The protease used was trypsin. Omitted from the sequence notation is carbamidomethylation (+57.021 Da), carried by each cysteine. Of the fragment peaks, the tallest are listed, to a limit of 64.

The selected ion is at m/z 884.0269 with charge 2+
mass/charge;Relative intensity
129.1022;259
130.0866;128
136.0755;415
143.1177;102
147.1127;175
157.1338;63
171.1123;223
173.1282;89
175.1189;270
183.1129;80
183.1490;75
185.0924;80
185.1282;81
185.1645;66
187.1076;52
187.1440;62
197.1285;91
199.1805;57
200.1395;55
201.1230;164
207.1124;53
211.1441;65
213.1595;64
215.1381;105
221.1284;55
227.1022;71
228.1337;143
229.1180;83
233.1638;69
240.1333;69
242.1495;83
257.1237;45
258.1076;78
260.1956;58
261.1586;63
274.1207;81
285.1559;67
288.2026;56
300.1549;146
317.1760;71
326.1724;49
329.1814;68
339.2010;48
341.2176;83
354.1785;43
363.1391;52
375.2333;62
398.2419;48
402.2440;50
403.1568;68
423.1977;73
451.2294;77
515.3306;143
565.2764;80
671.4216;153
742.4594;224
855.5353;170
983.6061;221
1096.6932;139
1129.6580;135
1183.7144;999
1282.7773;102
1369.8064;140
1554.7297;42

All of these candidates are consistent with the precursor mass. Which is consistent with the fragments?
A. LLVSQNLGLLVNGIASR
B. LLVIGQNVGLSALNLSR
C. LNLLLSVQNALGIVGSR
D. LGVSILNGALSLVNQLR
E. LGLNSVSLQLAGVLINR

Final answer: E, LGLNSVSLQLAGVLINR.

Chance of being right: 98%
Fragment ions: {"y11": 1183.7144, "y1": 175.1189, "y7": 742.4594, "b2": 171.1123, "y9": 983.6061, "y8": 855.5353, "int(SL)": 201.1230, "y6": 671.4216, "y4": 515.3306, "int(LN)": 228.1337, "y13": 1369.8064, "y10": 1096.6932, "a2": 143.1177, "y12": 1282.7773, "int(SL-CO)": 173.1282, "int(LIN)": 341.2176, "int(LQ)": 242.1495, "int(LA)": 185.1282, "int(SL-H2O)": 183.1129, "int(SLQ)": 329.1814, "int(GLN)": 285.1559, "int(VL-CO)": 185.1645, "int(VL)": 213.1595, "int(LA-CO)": 157.1338, "int(LN-CO)": 200.1395, "int(SV)": 187.1076, "y3": 402.2440, "b4": 398.2419}